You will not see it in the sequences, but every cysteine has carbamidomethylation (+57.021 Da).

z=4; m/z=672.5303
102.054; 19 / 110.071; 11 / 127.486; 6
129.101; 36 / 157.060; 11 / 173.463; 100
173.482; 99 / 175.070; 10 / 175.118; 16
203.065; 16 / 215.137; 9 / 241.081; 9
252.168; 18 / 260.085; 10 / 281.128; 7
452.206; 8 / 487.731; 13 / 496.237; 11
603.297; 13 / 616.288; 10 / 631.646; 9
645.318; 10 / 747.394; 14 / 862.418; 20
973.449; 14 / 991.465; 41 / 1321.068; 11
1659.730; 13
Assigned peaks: 102.054 immonium E; 175.070 a2; 175.118 y1; 203.065 b2; 252.168 y4^2; 260.085 b3; 487.731 y8-17^2; 496.237 y8^2; 603.297 y10^2; 616.288 b6; 645.318 y11-17^2; 747.394 y6; 862.418 y7; 973.449 y8-18; 991.465 y8
Hits: {"SDGVKESS(ph)ES(ph)TNTTIEDEDTKVR": "very low", "SDGVKES(ph)SES(ph)TNTTIEDEDTKVR": "very low", "SDGVKES(ph)S(ph)ESTNTTIEDEDTKVR": "very low", "SDGVKESS(ph)EST(ph)NTTIEDEDTKVR": "very low"}
These differ only in where the modification sits.
Neutral mass: 2686.092 Da

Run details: Species of origin: Homo sapiens. Conditions of this sample: material: brain, frontal cortex; hemisphere: left; extract: TiO2 phosphopeptide enrichment. For digestion, trypsin was used. Instrument: Orbitrap Fusion; fragmentation: HCD.